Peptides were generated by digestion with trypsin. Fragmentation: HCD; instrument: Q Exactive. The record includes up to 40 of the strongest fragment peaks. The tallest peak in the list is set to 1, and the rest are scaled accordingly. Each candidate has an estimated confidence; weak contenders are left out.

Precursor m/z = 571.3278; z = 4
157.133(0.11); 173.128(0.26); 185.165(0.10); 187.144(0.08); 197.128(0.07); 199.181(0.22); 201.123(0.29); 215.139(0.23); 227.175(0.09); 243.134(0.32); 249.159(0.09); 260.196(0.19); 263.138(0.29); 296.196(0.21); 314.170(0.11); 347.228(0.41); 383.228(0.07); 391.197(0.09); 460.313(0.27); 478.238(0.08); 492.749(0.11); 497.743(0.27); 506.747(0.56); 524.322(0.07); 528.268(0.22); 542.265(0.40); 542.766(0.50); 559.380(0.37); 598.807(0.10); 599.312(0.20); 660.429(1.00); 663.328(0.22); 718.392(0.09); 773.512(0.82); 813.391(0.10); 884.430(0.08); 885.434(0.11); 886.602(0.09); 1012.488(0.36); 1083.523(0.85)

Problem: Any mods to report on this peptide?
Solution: Yes, list oxidation on M2.

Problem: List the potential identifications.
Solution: SM[Oxidation]TGHLLGAAGAIEAIITVLSIK (very strong)

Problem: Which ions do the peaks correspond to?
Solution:
m/z 260.196: y2
m/z 347.228: y3
m/z 460.313: y4
m/z 559.380: y5
m/z 660.429: y6
m/z 773.512: y7
m/z 886.602: y8
m/z 813.391: b8
m/z 884.430: b9
m/z 478.238: b10(2+)
m/z 1012.488: b11
m/z 506.747: b11(2+)
m/z 1083.523: b12
m/z 542.265: b12(2+)
m/z 598.807: b13(2+)
m/z 663.328: b14(2+)
m/z 497.743: b11-H2O(2+)
m/z 173.128: TV-CO internal
m/z 187.144: IT-CO internal
m/z 197.128: IT-H2O internal
m/z 199.181: LL-CO internal
m/z 201.123: TV internal
m/z 215.139: IT internal
m/z 227.175: LL internal
m/z 243.134: IE internal
m/z 314.170: AIE internal
m/z 542.766: b12(2+) 13C

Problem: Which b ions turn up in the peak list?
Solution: b8, b9, b10, b11, b12, b13 and b14.